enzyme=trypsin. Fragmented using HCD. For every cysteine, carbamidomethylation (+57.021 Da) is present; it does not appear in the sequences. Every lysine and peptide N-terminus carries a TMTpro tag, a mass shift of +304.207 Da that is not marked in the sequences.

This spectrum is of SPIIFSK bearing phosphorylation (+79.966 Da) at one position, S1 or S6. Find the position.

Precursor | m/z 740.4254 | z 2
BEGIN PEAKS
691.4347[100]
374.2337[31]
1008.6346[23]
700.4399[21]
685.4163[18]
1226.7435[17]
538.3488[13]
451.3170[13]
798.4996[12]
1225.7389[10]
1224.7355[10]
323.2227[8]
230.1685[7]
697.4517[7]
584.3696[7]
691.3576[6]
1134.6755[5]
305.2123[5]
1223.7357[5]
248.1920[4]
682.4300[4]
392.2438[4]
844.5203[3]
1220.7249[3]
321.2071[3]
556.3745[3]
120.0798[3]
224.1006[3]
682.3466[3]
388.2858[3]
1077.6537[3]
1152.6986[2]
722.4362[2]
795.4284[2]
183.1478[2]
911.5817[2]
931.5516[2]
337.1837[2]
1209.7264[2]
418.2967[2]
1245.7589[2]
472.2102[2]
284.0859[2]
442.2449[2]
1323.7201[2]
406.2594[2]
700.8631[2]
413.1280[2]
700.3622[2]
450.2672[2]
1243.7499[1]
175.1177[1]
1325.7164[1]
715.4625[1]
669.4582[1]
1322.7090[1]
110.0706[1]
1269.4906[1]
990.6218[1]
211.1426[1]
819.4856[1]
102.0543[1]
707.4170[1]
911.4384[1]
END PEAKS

Judged by y2 at 538.3488, y3 at 685.4163 and y6 at 1008.6346, the fit is to S1 and not to S6. The peptide is S(+79.97)PIIFSK; the site is S1.

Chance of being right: 0.99
Matched peaks:
imm. F 120.0798
internal-PI-CO 183.1478
internal-PI 211.1426
whole tag 305.2123
y1 451.3170
b1 472.2102
y2 538.3488
b3-H3PO4 584.3696
b3 682.3466
y3 685.4163
precursor-H3PO4++ 691.4347
b4-H3PO4 697.4517
b4 795.4284
y4 798.4996
b5-H3PO4 844.5203
y5 911.5817
b6-H3PO4 931.5516
y6-H2O 990.6218
y6 1008.6346